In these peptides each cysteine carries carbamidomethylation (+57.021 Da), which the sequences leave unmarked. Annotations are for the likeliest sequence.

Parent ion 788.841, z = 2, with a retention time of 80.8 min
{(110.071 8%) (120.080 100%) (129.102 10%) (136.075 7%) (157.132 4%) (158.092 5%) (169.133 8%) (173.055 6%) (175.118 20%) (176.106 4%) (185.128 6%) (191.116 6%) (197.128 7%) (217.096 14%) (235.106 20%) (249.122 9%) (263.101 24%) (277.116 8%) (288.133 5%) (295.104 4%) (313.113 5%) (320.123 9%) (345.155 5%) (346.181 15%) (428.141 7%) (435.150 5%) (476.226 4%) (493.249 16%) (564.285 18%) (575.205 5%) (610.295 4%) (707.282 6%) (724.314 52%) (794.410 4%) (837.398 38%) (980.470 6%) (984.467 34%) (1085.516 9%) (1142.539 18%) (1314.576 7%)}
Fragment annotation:
  175.118 y1+
  346.181 y3+
  493.249 y4+
  564.285 y5+
  724.314 y6+
  837.398 y7+
  984.467 y8+
  1085.516 y9+
  1142.539 y10+
  1314.576 y12+
  263.101 b2+
  320.123 b3+
  435.150 b4+
  158.092 y1-NH3+
  476.226 y4-NH3+
  707.282 y6-NH3+
  575.205 b6-H2O+
  235.106 a2+
  173.055 int. DG
  249.122 int. TF
  345.155 int. LCA
  120.080 imm. F
Potential peptides:
1. FDGN[+0.9840]GTFLCAFGNR: very high, 99%
Mods: deamidation on N4
Monoisotopic mass: 1575.6776 Da
Bonds covered: 11 of 13
Protein: Putative NHL repeat protein (NITMOv2_1342, A0A0K2G9Z7)
Taxon: Nitrospira moscoviensis
Neutral mass: 1575.667 Da
Stretches of unproven order: F1-D2, G12-N13

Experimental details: Material from Nitrospira moscoviensis was analysed. The digestion used trypsin. Data were collected on Q Exactive.